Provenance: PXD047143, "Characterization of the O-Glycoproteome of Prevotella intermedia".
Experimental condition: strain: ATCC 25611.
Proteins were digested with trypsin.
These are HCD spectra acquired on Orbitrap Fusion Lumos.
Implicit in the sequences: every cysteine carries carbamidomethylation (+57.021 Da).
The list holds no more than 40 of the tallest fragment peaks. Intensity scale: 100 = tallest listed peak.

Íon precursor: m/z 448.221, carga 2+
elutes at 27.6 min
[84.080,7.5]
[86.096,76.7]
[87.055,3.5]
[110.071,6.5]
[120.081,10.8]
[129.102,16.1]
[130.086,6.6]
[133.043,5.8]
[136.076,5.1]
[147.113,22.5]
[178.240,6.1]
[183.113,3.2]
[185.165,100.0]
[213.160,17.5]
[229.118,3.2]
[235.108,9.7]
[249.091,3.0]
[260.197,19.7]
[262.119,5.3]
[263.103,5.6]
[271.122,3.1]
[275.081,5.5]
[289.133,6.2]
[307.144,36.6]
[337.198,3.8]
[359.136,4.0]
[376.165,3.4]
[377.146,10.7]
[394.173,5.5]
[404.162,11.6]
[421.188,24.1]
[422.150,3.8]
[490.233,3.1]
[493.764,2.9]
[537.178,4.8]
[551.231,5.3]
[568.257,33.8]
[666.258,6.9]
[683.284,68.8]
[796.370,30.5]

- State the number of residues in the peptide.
  Length: 7 residues.

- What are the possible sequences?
  #1 VLDFNCK [0.99]

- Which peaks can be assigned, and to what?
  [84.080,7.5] Imm-K-NH3
[86.096,76.7] Imm-L/I
[87.055,3.5] Imm-N
[110.071,6.5] ?
[120.081,10.8] Imm-F
[129.102,16.1] y1-H2O
[130.086,6.6] y1-NH3
[133.043,5.8] Imm-C(cam)
[136.076,5.1] ?
[147.113,22.5] y1
[178.240,6.1] ?
[183.113,3.2] ?
[185.165,100.0] a2
[213.160,17.5] b2
[229.118,3.2] internal LD
[235.108,9.7] internal DF-CO
[249.091,3.0] ?
[260.197,19.7] ?
[262.119,5.3] internal FN
[263.103,5.6] internal DF
[271.122,3.1] ?
[275.081,5.5] internal NC
[289.133,6.2] y2-H2O
[307.144,36.6] y2
[337.198,3.8] ?
[359.136,4.0] ?
[376.165,3.4] ?
[377.146,10.7] internal DFN
[394.173,5.5] ?
[404.162,11.6] y3-NH3
[421.188,24.1] y3
[422.150,3.8] internal FNC
[490.233,3.1] internal LDFN
[493.764,2.9] ?
[537.178,4.8] internal DFNC
[551.231,5.3] y4-NH3
[568.257,33.8] y4
[666.258,6.9] y5-NH3
[683.284,68.8] y5
[796.370,30.5] y6